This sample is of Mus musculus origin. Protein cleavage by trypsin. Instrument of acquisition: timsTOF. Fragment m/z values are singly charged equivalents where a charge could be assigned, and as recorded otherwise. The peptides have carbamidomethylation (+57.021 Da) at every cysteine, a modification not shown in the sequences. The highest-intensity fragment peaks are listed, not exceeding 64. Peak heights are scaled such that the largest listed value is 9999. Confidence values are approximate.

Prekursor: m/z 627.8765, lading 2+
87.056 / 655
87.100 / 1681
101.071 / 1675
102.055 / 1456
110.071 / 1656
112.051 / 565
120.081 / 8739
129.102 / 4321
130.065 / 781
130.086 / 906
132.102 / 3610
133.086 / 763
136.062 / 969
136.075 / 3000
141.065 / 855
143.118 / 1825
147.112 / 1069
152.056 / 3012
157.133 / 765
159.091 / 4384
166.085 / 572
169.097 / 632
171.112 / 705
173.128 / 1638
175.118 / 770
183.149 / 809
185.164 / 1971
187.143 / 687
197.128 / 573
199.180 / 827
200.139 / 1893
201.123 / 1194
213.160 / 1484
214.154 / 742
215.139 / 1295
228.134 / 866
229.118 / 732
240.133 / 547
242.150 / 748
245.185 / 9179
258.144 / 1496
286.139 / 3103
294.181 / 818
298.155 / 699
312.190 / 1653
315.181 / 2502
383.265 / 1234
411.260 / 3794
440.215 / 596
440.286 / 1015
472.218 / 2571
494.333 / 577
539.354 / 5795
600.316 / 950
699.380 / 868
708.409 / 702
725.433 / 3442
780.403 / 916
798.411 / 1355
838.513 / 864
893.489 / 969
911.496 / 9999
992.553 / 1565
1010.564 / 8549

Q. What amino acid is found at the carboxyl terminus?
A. That is leucine or isoleucine (L/I).

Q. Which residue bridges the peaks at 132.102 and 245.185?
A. Spacing 113.083 -> leucine or isoleucine (L/I), residue mass 113.084.

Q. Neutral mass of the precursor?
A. The value is 1253.738 Da, the product of (m/z − 1.00728) and 2.

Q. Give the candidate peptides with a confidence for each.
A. DGIWKPTLVIL
Assignment confidence: very high, 99%

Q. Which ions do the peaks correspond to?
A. 132.10 (y1), 245.19 (y2), 286.14 (b3), 472.22 (b4), 600.32 (b5), 798.41 (b7), 911.50 (b8), 1010.56 (b9), 383.27 (y7-H2O^2), 780.40 (b7-H2O), 893.49 (b8-H2O), 992.55 (b9-H2O), 258.14 (a3), 294.18 (int PTL-H2O), 312.19 (int PTL), 411.26 (int PTLV), 440.29 (int KPTL), 159.09 (W immonium)